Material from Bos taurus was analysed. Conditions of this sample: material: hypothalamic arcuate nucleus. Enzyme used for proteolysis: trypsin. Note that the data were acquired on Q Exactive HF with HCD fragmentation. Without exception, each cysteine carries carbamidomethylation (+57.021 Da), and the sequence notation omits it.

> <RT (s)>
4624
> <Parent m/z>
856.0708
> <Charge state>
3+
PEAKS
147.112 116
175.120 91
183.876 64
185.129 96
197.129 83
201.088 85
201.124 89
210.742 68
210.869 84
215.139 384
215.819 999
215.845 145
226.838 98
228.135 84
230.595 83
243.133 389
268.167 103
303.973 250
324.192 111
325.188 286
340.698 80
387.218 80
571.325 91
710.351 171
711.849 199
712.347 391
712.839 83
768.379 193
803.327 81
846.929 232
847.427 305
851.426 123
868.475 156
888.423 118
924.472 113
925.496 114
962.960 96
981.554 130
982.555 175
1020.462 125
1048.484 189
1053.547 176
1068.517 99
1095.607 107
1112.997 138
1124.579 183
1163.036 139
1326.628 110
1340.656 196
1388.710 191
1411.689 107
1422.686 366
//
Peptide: ELVEGDMQELPEQLQEHAVEDK
Match probability: 90%
Elemental formula: C108H172N28O42S | Calculated mass: 2565.1905 Da | Precursor error: +0.0 ppm | Share of listed intensity explained: 26% | Cleavages seen: 7 of 21 | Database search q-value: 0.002 | From protein: Scaffold attachment factor B1 (A0AAA9TEU1) | Residues: 163-184 | Species: Bos taurus | Measured neutral mass: 2565.191 Da | Residues whose order the peaks leave open: E1-L2, G5-E9, P11-Q13, L14-D21
Peak labels: {"147.112": "y1", "215.139": "a2", "243.133": "b2", "324.192": "b3-H2O", "711.849": "y12^2+", "768.379": "y13^2+", "888.423": "y15-NH3^2+", "1048.484": "y18^2+", "1068.517": "y9", "1112.997": "y19^2+", "1422.686": "y12"}